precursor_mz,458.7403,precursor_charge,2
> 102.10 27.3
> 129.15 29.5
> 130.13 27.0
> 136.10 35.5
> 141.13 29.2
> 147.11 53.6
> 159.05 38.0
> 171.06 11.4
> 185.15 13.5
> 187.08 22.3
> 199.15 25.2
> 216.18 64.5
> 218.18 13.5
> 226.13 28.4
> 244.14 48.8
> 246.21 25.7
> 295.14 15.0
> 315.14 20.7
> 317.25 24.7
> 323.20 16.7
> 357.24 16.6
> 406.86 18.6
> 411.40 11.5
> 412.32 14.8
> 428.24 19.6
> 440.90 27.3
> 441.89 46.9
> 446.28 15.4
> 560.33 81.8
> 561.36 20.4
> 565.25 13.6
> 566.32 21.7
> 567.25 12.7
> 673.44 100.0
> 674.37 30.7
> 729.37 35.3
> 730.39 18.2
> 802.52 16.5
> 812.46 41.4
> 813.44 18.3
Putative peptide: NELNEAVK
Chance of being right: 0.99
Other contenders: -
Modified residues: none; Calculated monoisotopic mass: 915.4662 Da; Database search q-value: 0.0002; Organism: Ruminiclostridium cellulolyticum; Neutral mass: 915.466 Da
Fragment matches:
| m/z | ion |
|---|---|
| 129.15 | y1-H2O |
| 147.11 | y1 |
| 216.18 | a2 |
| 226.13 | b2-H2O |
| 244.14 | b2 |
| 246.21 | y2 |
| 317.25 | y3 |
| 357.24 | b3 |
| 428.24 | y4-H2O |
| 446.28 | y4 |
| 560.33 | y5 |
| 561.36 | y5 isotope |
| 673.44 | y6 |
| 674.37 | y6 isotope |
| 802.52 | y7 |

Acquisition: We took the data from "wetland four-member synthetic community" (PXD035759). Conditions of this sample: organism: Ruminiclostridium cellulolyticum + Desulfovibrio vulgaris + Methanospirillum hungatei + Methanosaeta concilii; strain: H10 + Hildenborough + JF-1 + GP6; material: cells (quad-culture cell pellet); medium: modified VM medium with 10 g/L cellulose. Proteolysis was carried out with trypsin. The fragmentation method was HCD, and the measurements were made on LTQ Orbitrap Elite. Fragment masses are of low resolution, good to about 0.5 m/z.